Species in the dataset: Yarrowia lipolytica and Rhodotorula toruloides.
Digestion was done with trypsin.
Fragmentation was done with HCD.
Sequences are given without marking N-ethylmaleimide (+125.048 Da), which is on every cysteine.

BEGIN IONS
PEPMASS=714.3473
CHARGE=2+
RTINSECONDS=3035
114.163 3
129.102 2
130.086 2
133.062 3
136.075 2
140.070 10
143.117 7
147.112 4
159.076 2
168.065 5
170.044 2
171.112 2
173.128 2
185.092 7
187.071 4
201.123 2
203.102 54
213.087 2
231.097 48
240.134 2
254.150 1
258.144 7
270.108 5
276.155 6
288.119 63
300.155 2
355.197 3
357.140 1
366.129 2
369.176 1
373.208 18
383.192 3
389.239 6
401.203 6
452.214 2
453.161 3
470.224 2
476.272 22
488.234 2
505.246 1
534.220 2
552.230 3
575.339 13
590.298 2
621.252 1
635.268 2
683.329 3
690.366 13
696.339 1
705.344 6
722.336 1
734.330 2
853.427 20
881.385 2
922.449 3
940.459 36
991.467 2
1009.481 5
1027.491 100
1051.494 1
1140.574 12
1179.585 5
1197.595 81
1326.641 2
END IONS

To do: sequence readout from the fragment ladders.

The precursor m/z of 714.3473 at charge 2+ translates to a neutral mass of 1426.680 Da.

y ladder (C-terminus first), start = water + proton (19.018):
y1 147.112: +128.094 = K
y2 276.155: +129.043 = E
y3 389.239: +113.084 = L/I
y4 476.272: +87.033 = S
y5 575.339: +99.067 = V
y6 690.366: +115.027 = D
y7 853.427: +163.061 = Y
y8 940.459: +87.032 = S
y9 1027.491: +87.032 = S
y10 1140.574: +113.083 = L/I
y11 1197.595: +57.021 = G
y12 1326.641: +129.046 = E
Final y -> MH+: 101.05 = T

Stepping through the b ions from the N-terminus, beginning from a proton (1.007):
b2 231.097: +230.090 = a gap that could be E + T, or M + V
b3 288.119: +57.022 = G
b4 401.203: +113.084 = L/I
b5 488.234: +87.031 = S

The peptide that matches is TEGLSSYDVSLEK, with a calculated mass of 1426.683 Da. Caveat: nothing in these steps tells L from I.

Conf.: 0.99
Peak assignments: 129.10 = y1-H2O, 130.09 = y1-NH3, 136.08 = immonium Y, 143.12 = internal-GL-CO, 147.11 = y1, 159.08 = internal-EG-CO, 171.11 = internal-GL, 173.13 = internal-LS-CO, 187.07 = internal-EG, 201.12 = internal-LS, 203.10 = a2, 213.09 = b2-H2O, 231.10 = b2, 258.14 = y2-H2O, 270.11 = b3-H2O, 276.16 = y2, 288.12 = b3, 300.16 = internal-EGL, 366.13 = internal-SYD, 373.21 = a4, 383.19 = b4-H2O, 389.24 = y3, 401.20 = b4, 453.16 = internal-SSYD, 470.22 = b5-H2O, 476.27 = y4, 488.23 = b5, 505.25 = y9-H2O^2+, 575.34 = y5, 590.30 = y11-H2O^2+, 690.37 = y6, 705.34 = precursor-H2O^2+, 853.43 = y7, 922.45 = y8-H2O, 940.46 = y8, 1009.48 = y9-H2O, 1027.49 = y9, 1140.57 = y10, 1179.59 = y11-H2O, 1197.60 = y11, 1326.64 = y12